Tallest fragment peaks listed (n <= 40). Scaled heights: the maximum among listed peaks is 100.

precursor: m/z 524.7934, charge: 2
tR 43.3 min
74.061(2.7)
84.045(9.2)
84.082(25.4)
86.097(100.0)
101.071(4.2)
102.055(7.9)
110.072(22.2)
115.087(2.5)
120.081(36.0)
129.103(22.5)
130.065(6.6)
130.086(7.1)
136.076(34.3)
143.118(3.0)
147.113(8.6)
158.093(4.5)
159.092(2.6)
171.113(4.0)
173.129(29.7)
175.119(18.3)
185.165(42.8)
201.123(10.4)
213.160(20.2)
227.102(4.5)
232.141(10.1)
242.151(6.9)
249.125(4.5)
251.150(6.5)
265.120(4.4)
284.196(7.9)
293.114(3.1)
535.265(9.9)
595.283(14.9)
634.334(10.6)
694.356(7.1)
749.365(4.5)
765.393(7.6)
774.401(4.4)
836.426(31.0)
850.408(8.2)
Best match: LVAAVAYEGR (0.99)
Formula: C47H77N13O14
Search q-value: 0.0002
Measured neutral mass: 1047.572 Da
Residues the ladder does not order: L1-V2, A6-E8
Peak assignments: L/I immonium 86.097 | a2 185.165 | Y immonium 136.076 | y8 836.426 | b2 213.160 | y1 175.119 | y5 595.283 | y2 232.141 | E-H2O immonium 84.045 | E immonium 102.055 | b3 284.196 | y7 765.393 | y6 694.356 | internal-VAA 242.151 | y1-NH3 158.093 | internal-YE-CO 265.120 | internal-VA 171.113 | internal-YE 293.114 | internal-VA-CO 143.118

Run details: Sample origin: Arabidopsis thaliana. Sample conditions: strain: Col-0; material: roots; treatment: naphthyl acetic acid; dose: 5 µM; time: 3 days after treatment (17 days growth); medium: 0.3x Murashige and Skoog, 1% sucrose, liquid; extract: anti-GFP co-immunoprecipitation of crosslinked microsomes. The protein sample was treated with trypsin for digestion. Which instrument? Q Exactive.